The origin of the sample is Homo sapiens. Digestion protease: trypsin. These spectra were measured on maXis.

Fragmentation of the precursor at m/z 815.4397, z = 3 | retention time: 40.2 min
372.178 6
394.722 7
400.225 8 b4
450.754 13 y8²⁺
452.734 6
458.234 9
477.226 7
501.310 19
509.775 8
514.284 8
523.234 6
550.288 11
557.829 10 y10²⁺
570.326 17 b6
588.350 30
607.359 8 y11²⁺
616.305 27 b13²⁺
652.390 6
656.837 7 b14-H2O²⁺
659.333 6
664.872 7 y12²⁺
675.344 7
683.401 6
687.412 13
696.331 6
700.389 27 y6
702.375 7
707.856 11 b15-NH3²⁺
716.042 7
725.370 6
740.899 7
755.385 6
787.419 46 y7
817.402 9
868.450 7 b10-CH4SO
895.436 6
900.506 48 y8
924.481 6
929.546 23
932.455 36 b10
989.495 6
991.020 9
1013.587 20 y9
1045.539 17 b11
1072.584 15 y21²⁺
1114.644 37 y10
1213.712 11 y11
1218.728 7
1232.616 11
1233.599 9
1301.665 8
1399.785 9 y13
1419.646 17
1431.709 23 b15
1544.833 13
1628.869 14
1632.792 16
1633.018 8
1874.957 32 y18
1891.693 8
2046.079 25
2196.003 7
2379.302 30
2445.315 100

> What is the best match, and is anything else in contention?
- N(deam)GKVGLSGM(ox)AIADVTLLSGFHALR	0.98

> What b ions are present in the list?
b4, b6, b10, b11, b13 and b15.